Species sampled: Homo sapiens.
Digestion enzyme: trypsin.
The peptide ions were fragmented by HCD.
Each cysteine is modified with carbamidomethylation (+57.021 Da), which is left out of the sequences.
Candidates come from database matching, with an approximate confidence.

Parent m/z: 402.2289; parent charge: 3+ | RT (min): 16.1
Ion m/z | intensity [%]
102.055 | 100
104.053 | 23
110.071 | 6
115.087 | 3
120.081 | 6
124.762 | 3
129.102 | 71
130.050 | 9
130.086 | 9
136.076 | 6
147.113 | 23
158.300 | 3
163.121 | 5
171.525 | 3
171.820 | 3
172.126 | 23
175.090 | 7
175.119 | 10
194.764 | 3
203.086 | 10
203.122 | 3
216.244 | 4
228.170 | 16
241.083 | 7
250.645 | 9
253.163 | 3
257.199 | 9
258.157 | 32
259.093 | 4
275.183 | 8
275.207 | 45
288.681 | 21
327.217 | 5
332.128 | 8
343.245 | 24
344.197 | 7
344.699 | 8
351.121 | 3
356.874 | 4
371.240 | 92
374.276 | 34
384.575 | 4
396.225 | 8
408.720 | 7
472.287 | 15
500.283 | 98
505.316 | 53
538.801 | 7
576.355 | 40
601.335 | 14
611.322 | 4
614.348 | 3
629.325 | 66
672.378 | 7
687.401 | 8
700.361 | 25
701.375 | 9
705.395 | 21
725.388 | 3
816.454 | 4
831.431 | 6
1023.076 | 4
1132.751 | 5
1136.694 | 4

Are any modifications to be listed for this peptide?
No modifications to list.

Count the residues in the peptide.
10 residues in total.

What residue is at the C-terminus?
Lysine (K).

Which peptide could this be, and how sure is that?
  RTIEEAMVKK [0.99]

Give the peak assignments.
102.06 Imm-E, 104.05 Imm-M, 129.10 y(1)-H2O, 130.09 y(1)-NH3, 147.11 y(1), 175.09 internal AM-CO, 203.09 internal AM, 228.17 internal VK, 241.08 internal EE-H2O, 250.65 b(4)++, 253.16 y(4)++, 257.20 y(2)-H2O, 258.16 b(2), 259.09 internal EE, 275.21 y(2), 288.68 y(5)++, 332.13 internal EAM, 343.25 a(3), 344.20 y(6)-H2O++, 371.24 b(3), 374.28 y(3), 396.23 p-H2O+++, 408.72 y(7)-H2O++, 472.29 a(4), 500.28 b(4), 505.32 y(4), 576.36 y(5), 601.34 a(5), 629.33 b(5), 700.36 b(6), 705.40 y(6)

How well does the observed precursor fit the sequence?
Calculated m/z 402.2288 implies an error of +0.3 ppm.

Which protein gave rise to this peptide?
Steroid 21-hydroxylase (CYP21A2, P08686), residues 76 to 85.